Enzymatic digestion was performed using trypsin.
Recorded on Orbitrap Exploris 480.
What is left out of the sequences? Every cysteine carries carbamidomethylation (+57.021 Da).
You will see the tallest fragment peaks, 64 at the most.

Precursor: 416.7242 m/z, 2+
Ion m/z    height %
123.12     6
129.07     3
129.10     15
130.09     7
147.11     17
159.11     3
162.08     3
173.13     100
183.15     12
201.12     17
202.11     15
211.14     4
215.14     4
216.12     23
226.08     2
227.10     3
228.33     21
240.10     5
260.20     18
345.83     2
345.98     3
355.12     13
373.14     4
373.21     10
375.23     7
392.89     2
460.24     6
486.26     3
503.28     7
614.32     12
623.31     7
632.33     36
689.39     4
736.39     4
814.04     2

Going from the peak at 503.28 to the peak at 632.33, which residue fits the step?
The two peaks differ by 129.05; this matches glutamate (E), residue mass 129.04.

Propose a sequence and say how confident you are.
SLEQDLK
Conf.: confident
Alternatives: none

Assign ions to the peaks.
y1-H2O: 129.10
y1-NH3: 130.09
y1: 147.11
a2: 173.13
b2: 201.12
y2: 260.20
EQD-H2O internal: 355.12
EQD internal: 373.14
y6²⁺: 373.21
y3: 375.23
y4-NH3: 486.26
y4: 503.28
y5-H2O: 614.32
y5: 632.33